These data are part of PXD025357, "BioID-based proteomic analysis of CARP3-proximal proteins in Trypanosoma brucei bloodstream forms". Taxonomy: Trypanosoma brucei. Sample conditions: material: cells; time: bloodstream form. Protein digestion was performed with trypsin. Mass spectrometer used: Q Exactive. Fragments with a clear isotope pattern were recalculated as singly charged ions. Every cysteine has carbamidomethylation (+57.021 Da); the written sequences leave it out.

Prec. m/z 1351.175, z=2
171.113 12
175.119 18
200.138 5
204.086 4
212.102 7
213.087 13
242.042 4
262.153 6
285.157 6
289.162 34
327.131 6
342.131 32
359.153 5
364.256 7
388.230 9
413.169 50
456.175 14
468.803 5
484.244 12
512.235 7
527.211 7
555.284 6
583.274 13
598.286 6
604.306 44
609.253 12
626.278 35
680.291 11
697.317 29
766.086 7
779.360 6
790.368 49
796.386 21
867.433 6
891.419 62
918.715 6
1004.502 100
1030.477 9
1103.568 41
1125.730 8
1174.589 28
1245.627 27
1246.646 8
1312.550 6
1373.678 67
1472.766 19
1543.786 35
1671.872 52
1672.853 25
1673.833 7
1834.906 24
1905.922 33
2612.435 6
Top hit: GINPDEAVAYGAAVQAAVLTGESEVGGR, 0.99
PTMs: none | Molecular formula: C115H185N33O42 | Bond coverage: 20 of 27 | Protein: Glucose-regulated protein 78, putative (Tb11.02.5450, Q384Q5) | Neutral mass: 2700.335 Da | Order taken from the database: G1-I2, P4-E6, G11-A12, G21-E22, S23-E24
Assigned peaks:
- 171.113: b2
- 175.119: y1
- 212.102: int. NP
- 213.087: int. PD
- 285.157: b3
- 289.162: y3
- 327.131: int. NPD
- 342.131: int. PDE
- 388.230: y4
- 413.169: int. PDEA
- 456.175: int. NPDE
- 512.235: int. PDEAV
- 583.274: int. PDEAVA
- 598.286: a6
- 604.306: y6
- 609.253: b6-NH3
- 626.278: b6
- 680.291: b7-NH3
- 697.317: b7
- 779.360: b8-NH3
- 790.368: y8
- 796.386: b8
- 867.433: b9
- 891.419: y9
- 1004.502: y10
- 1030.477: b10
- 1103.568: y11
- 1174.589: y12
- 1245.627: y13
- 1373.678: y14
- 1472.766: y15
- 1543.786: y16
- 1671.872: y18
- 1834.906: y19